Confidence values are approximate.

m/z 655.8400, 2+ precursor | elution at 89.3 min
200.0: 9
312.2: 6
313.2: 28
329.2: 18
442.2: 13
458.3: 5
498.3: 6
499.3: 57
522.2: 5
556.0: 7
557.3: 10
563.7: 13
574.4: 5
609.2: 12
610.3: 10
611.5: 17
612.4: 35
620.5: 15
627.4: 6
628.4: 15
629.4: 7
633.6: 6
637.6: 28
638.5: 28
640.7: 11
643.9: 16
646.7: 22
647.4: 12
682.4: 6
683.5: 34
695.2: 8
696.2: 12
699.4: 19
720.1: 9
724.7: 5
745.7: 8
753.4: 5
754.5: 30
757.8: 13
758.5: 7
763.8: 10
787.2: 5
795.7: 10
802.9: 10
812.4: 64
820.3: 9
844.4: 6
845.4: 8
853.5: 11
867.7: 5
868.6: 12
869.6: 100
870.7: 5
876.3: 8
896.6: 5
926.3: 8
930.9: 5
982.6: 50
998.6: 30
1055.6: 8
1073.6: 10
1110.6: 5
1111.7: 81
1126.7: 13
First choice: AQEIDAALWGAR[Label:13C(6)15N(4)]
How sure: 0.99
Runners-up: none close
PTMs: a heavy SILAC label on R12
Molecular formula: C51[13C]6H89N13[15N]4O18
Theoretical neutral mass: 1309.6654 Da
Bond coverage: 11 of 11
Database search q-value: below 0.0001
Observed mass: 1309.665 Da
Order taken from the database: none
Peak identities: 200.0 -> b2; 312.2 -> b3-17; 313.2 -> y3; 329.2 -> b3; 442.2 -> b4; 499.3 -> y4; 557.3 -> b5; 612.4 -> y5; 620.5 -> y11^2; 628.4 -> b6; 629.4 -> b6 M+1; 682.4 -> b7-17; 683.5 -> y6; 699.4 -> b7; 754.5 -> y7; 812.4 -> b8; 869.6 -> y8; 870.7 -> y8 M+1; 982.6 -> y9; 998.6 -> b9; 1055.6 -> b10; 1111.7 -> y10; 1126.7 -> b11

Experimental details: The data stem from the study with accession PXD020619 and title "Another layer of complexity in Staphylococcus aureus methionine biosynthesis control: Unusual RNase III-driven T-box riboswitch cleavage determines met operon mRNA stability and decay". The biological material was derived from Staphylococcus aureus subsp. aureus str. Newman. Enzyme: trypsin. Note that fragmentation was by CID. Fragments were measured at unit resolution, so match them within 0.5 m/z.